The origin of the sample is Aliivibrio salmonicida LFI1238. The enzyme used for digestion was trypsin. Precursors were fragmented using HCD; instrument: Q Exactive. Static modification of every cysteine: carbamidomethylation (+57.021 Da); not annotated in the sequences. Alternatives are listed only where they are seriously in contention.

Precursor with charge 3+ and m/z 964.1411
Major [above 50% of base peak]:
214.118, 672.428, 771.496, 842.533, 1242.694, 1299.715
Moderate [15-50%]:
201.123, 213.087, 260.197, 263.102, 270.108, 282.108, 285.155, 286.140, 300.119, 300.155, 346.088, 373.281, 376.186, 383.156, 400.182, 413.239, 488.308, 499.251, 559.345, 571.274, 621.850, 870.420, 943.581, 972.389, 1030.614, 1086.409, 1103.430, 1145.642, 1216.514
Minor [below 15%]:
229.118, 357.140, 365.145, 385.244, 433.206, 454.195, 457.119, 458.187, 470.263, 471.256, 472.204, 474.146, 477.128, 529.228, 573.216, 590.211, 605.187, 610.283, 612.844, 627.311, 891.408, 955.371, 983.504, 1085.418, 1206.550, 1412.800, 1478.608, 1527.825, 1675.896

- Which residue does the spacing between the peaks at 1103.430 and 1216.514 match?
  They sit 113.084 apart, and that matches leucine or isoleucine (L/I) (residue mass 113.084).

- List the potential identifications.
  NVADVQDDDMIFDLGPDSTAVLADIIK
Match confidence: near certain

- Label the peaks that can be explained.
  260.197 (y2) | 373.281 (y3) | 488.308 (y4) | 559.345 (y5) | 672.428 (y6) | 771.496 (y7) | 842.533 (y8) | 943.581 (y9) | 1030.614 (y10) | 1145.642 (y11) | 1242.694 (y12) | 621.850 (y12++) | 1299.715 (y13) | 1412.800 (y14) | 1527.825 (y15) | 214.118 (b2) | 285.155 (b3) | 400.182 (b4) | 499.251 (b5) | 627.311 (b6) | 972.389 (b9) | 1103.430 (b10) | 1216.514 (b11) | 1478.608 (b13) | 612.844 (y12-H2O++) | 383.156 (b4-NH3) | 610.283 (b6-NH3) | 955.371 (b9-NH3) | 1085.418 (b10-H2O) | 1086.409 (b10-NH3) | 471.256 (a5) | 201.123 (DL-CO internal) | 213.087 (PD internal) | 229.118 (DL internal) | 263.102 (FD internal) | 270.108 (GPD internal) | 282.108 (PDS-H2O internal) | 286.140 (VAD internal) | 300.119 (PDS internal) | 300.155 (LAD internal) | 346.088 (DDD internal) | 357.140 (GPDS internal) | 376.186 (IFD internal) | 385.244 (TAVL internal) | 413.239 (LADI internal) | 433.206 (FDLG internal) | 458.187 (DVQD internal) | 472.204 (PDSTA internal) | 474.146 (QDDD internal) | 477.128 (DDDM internal) | 571.274 (PDSTAV internal)

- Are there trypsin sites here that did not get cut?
  Missed sites: 0.

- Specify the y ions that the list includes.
  y2, y3, y4, y5, y6, y7, y8, y9, y10, y11, y12, y13, y14 and y15.

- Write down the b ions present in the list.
  b2, b3, b4, b5, b6, b9, b10, b11 and b13.